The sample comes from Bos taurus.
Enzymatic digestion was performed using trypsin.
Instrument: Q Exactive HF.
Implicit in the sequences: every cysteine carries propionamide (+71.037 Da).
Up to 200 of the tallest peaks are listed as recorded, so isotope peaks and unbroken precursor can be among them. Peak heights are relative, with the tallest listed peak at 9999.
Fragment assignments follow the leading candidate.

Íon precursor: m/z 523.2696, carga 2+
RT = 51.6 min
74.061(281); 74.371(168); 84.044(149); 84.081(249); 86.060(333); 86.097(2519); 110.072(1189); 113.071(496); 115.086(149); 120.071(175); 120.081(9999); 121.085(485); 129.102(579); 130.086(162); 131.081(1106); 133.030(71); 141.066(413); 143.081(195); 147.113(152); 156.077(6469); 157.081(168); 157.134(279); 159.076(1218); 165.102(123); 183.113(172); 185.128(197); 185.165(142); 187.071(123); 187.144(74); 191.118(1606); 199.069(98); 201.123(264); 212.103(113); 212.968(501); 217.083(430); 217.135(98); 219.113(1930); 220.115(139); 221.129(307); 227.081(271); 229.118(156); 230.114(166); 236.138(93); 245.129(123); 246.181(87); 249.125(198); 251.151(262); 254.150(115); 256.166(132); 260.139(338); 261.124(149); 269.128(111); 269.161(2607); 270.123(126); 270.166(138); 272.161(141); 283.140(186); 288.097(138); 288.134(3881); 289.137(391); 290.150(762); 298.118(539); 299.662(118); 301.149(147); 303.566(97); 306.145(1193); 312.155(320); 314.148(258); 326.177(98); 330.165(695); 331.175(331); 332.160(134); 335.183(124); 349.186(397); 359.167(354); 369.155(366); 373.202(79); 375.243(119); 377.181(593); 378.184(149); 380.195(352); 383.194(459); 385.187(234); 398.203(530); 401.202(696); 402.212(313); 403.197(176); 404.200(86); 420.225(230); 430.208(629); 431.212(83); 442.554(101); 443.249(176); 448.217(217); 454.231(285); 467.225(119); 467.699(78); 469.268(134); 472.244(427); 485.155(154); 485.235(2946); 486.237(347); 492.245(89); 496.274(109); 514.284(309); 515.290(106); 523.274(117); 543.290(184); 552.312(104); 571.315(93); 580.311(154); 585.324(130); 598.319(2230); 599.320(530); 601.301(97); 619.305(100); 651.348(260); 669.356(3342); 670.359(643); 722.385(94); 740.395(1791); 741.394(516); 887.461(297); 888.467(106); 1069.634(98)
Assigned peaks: 120.081: immonium F, 156.077: y1+, 288.134: b3-H2O+, 669.356: y6+, 485.235: y4+, 269.161: y2+, 86.097: immonium L/I, 598.319: y5+, 219.113: int(FA), 740.395: y7+, 191.118: int(FA-CO), 159.076: b2+, 306.145: b3+, 110.072: immonium H, 131.081: a2+, 290.150: int(FAA), 401.202: int(ALSE), 330.165: int(LSE), 670.359: y6+ 13C, 430.208: b5-H2O+, 377.181: b4+, 398.203: y3+, 599.320: y5+ 13C, 741.394: y7+ 13C, 121.085: immonium F 13C, 217.083: int(SE), 141.066: b2-H2O+, 349.186: a4+, 289.137: b3-H2O+ 13C, 359.167: b4-H2O+, 380.195: y3-H2O+, 486.237: y4+ 13C, 312.155: int(LSE-H2O), 221.129: int(TF-CO), 887.461: y8+, 74.061: immonium T, 157.134: int(AL-CO), 201.123: int(LS), 251.151: y2-H2O+, 651.348: y6-H2O+, 420.225: a5+, 448.217: b5+, 249.125: int(TF), 185.128: int(AL), 143.081: int(AA), 543.290: b6-H2O+, 443.249: int(LSEL), 183.113: int(LS-H2O), 157.081: y1+ 13C, 580.311: y5-H2O+, 378.184: b4+ 13C, 115.086: int(AA-CO), 84.044: immonium E-H2O, 272.161: int(ALS), 220.115: int(FA) 13C, 270.166: y2+ 13C, 256.166: int(AAL), 335.183: y6++, 467.225: y4-H2O+, 299.662: y5++, 254.150: int(ALS-H2O), 888.467: y8+ 13C, 326.177: y6-H2O++, 722.385: y7-H2O+, 431.212: b5-H2O+ 13C
First choice: GTFAALSELH
Chance of being right: 0.99
Alternative assignments: -
Mods: none | Formula: C47H72N12O15 | Theoretical neutral mass: 1044.5240 Da | Precursor mass error: +0.6 ppm | Share of listed intensity explained: 84% | Bonds covered: 8 of 9 | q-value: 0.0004 | From protein: Hemoglobin subunit beta (HBB, P02070) | Organism: Bos taurus | Termini: one end was not made by the enzyme | Residues the ladder does not order: G1-T2